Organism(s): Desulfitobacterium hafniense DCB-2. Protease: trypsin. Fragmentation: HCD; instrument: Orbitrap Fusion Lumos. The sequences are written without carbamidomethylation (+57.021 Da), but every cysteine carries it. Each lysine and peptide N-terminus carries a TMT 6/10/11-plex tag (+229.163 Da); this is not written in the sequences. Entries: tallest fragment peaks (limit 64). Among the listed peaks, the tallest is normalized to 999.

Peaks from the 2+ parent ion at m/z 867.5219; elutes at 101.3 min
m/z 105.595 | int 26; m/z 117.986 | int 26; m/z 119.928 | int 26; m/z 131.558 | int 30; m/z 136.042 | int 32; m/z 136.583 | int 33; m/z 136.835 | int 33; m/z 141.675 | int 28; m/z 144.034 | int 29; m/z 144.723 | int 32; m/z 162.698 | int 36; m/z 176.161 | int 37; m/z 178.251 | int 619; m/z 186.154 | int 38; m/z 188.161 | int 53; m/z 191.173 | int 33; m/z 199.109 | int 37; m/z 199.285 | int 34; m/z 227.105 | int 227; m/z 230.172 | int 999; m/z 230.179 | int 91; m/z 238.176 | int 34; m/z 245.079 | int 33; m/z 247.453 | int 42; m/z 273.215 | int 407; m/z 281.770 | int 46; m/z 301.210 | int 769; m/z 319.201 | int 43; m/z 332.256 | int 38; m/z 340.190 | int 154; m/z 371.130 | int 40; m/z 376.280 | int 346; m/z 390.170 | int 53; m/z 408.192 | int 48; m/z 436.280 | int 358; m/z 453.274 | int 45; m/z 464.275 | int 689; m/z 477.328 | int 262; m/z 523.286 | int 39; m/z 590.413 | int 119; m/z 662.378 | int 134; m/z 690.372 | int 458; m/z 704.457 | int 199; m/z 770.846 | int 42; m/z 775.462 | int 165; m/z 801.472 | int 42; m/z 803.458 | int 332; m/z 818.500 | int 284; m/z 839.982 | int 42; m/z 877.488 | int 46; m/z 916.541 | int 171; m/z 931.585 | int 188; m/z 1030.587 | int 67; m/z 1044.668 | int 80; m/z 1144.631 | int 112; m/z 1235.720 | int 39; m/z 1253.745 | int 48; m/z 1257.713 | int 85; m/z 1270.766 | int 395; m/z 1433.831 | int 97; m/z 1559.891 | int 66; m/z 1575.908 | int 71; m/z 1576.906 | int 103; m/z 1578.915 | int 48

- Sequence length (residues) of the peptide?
  Peptide length = 11 residues.

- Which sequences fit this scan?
  - AYPEILNNLTK (near certain, 99%)

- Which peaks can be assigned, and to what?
  int. PE-CO (199.109), int. PE (227.105), whole tag (230.172), a1 (273.215), b1 (301.210), int. PEI (340.190), y1 (376.280), int. YPE (390.170), a2 (436.280), int. PEIL (453.274), b2 (464.275), y2 (477.328), y3 (590.413), a4 (662.378), b4 (690.372), y4 (704.457), a5 (775.462), y5-NH3 (801.472), b5 (803.458), y5 (818.500), b6 (916.541), y6 (931.585), b7 (1030.587), y7 (1044.668), b8 (1144.631), y9-NH3 (1253.745), b9 (1257.713), y9 (1270.766), y10 (1433.831)